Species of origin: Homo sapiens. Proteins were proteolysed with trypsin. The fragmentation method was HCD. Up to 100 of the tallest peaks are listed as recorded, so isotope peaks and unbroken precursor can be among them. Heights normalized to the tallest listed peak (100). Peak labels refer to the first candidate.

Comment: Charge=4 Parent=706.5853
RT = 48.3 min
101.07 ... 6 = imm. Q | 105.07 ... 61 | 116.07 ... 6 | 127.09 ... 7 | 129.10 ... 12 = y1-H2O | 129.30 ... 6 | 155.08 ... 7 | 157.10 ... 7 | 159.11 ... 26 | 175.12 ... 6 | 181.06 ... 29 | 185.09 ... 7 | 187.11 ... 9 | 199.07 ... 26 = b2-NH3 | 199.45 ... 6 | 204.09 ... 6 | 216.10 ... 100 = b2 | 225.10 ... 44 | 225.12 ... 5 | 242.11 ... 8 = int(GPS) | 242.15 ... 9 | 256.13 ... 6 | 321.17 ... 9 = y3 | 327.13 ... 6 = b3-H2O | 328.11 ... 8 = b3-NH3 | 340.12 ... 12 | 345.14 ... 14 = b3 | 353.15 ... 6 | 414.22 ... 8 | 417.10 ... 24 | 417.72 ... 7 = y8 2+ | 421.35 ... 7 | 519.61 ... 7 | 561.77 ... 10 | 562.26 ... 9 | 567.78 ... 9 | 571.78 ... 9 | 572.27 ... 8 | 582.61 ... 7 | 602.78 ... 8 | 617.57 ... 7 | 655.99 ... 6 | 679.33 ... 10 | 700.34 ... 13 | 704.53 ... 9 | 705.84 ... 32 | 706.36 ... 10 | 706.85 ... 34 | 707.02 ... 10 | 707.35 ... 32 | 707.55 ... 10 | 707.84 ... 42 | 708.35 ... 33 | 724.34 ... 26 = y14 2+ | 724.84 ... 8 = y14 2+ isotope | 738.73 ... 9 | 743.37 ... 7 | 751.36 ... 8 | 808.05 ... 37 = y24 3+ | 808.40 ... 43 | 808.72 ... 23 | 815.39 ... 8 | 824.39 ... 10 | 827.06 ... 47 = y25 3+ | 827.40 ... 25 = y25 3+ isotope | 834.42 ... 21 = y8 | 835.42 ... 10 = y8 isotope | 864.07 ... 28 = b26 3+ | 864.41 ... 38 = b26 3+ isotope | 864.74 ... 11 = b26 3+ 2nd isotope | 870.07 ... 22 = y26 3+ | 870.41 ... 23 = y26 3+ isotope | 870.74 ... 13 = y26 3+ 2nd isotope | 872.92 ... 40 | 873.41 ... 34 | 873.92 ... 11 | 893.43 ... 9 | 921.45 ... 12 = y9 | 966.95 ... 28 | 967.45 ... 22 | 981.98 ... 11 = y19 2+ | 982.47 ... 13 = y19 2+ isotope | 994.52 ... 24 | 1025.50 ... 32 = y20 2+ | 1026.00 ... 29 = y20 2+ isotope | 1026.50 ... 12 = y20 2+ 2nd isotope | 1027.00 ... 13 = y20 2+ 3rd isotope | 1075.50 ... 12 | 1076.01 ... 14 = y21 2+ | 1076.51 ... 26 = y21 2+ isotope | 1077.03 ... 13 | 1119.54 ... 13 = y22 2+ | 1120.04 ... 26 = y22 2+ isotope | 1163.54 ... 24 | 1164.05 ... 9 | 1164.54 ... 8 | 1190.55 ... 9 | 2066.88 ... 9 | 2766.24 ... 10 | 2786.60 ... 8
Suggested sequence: SQEGPSSTSGTTQKPAKDDSPSSLESSK (high)
Modified residues: none
Chemical formula: C113H187N33O51
Theoretical neutral mass: 2822.3054 Da
Precursor mass error: +2.4 ppm
Precursor neutral mass: 2822.312 Da